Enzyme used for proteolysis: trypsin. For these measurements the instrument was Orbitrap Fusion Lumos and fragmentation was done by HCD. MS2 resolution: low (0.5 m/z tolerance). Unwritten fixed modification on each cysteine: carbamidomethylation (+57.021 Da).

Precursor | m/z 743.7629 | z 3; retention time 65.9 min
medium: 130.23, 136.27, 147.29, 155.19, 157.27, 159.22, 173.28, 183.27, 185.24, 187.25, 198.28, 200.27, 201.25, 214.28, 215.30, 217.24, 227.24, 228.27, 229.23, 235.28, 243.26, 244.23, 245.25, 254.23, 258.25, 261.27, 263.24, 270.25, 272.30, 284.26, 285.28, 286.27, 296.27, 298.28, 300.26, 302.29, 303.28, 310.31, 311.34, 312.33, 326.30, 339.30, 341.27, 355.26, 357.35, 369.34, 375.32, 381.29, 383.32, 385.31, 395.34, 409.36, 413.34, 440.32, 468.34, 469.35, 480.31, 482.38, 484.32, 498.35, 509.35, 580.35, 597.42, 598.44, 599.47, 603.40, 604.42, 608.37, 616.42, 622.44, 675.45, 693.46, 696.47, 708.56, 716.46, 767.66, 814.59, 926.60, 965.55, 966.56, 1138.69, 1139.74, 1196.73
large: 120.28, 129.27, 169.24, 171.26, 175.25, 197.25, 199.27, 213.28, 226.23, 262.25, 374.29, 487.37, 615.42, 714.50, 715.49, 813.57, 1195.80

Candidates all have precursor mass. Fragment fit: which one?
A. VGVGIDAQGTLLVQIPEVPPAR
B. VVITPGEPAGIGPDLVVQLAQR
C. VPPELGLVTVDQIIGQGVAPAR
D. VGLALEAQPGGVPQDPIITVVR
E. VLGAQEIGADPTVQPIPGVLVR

The answer is B. Matched b and y ions: 6 for A, 19 for B, 3 for C, 6 for D and 8 for E.

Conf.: fairly confident
Fragment assignments: a2 = 171.26, y1 = 175.25, b2 = 199.27, y4 2+ = 244.23, a3 = 284.26, y2 = 303.28, b3 = 312.33, y3 = 374.29, a4 = 385.31, b4-H2O = 395.34, b4 = 413.34, a5 = 482.38, y4 = 487.37, y5-H2O = 597.42, y11 2+ or y5-NH3 = 598.44, y5 = 615.42, y5 M+1 = 616.42, b7 = 696.47, y6 = 714.50, y6 M+1 = 715.49, y15 2+ = 767.66, y7 = 813.57, y7 M+1 = 814.59, y8 = 926.60, y10 = 1138.69, y10 M+1 = 1139.74, y11 = 1195.80, y11 M+1 = 1196.73